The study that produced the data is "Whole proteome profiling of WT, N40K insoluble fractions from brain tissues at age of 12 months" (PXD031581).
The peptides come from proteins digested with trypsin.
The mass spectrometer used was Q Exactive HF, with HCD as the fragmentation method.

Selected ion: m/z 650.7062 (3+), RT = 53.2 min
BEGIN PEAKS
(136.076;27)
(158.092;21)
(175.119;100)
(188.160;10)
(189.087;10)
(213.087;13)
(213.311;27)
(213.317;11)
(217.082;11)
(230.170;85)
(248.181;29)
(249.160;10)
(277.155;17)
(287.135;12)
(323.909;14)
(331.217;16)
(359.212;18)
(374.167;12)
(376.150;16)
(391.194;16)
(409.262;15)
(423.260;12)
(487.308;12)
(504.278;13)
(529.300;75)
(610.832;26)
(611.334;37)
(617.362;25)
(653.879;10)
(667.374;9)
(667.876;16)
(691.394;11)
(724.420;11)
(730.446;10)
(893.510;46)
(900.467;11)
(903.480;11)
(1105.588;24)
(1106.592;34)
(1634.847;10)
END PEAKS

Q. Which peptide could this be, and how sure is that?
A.
* [TMT6plex]-EK[TMT6plex]EPDYILLSER (very strong)

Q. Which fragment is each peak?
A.
136.08: immonium Y
158.09: y1-17
175.12: y1
189.09: internal SE-28
213.09: internal PD
217.08: internal SE
230.17: whole tag
249.16: internal YI-28
277.16: internal YI
287.14: y2-17
331.22: a1
359.21: b1
374.17: y3-17
376.15: internal PDY
391.19: y3
423.26: b3(2+)
487.31: internal K[TMT6plex]E
504.28: y4
529.30: b5(2+)
610.83: b6(2+)
611.33: b6(2+) iso1
617.36: y5
667.37: b7(2+)
730.45: y6
893.51: y7
1105.59: y9

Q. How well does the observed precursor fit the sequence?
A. The error is +4.7 ppm relative to the theoretical m/z of 650.7031.

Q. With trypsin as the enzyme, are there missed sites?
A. 1, namely after K2.

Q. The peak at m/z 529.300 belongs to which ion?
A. The ion observed at m/z 529.300 is b5(2+). It represents the first 5 residues (EKEPD), charge 2+.